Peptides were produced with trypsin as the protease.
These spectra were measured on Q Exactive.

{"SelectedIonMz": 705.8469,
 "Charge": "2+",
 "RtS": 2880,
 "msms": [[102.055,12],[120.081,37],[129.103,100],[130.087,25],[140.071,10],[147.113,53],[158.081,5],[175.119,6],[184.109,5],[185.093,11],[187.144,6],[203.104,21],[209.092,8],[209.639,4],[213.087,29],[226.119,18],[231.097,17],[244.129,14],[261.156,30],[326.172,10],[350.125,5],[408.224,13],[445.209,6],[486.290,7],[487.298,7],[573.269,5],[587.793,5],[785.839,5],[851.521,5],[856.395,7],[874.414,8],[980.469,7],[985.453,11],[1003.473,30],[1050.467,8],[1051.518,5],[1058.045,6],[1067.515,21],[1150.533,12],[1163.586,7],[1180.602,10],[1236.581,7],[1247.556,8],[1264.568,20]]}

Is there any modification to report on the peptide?
The answer is no.

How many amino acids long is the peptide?
It has 12 residues.

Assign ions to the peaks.
147.113 -> y1 +K; 261.156 -> y2 +N; 408.224 -> y3 +F; 980.469 -> y8; 1067.515 -> y9 +S; 1180.602 -> y10 +I; 231.097 -> b2 +ET; 874.414 -> b8; 1003.473 -> b9 +E; 1150.533 -> b10 +F; 1264.568 -> b11 +N; 129.103 -> y1-H2O; 130.087 -> y1-NH3; 244.129 -> y2-NH3; 1050.467 -> y9-NH3; 1163.586 -> y10-NH3; 213.087 -> b2-H2O; 326.172 -> b3-H2O; 985.453 -> b9-H2O; 1247.556 -> b11-NH3; 102.055 -> a1; 203.104 -> a2; 1236.581 -> a11; 120.081 -> F immonium

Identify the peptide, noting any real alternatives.
ETISGRTEEFNK
Confidence in the match: 0.99

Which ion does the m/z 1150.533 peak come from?
Ion: b10. m/z: 1150.533. Corresponds to the first 10 residues (ETISGRTEEF), charge 1+.

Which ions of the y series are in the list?
y1, y2, y3, y8, y9 and y10.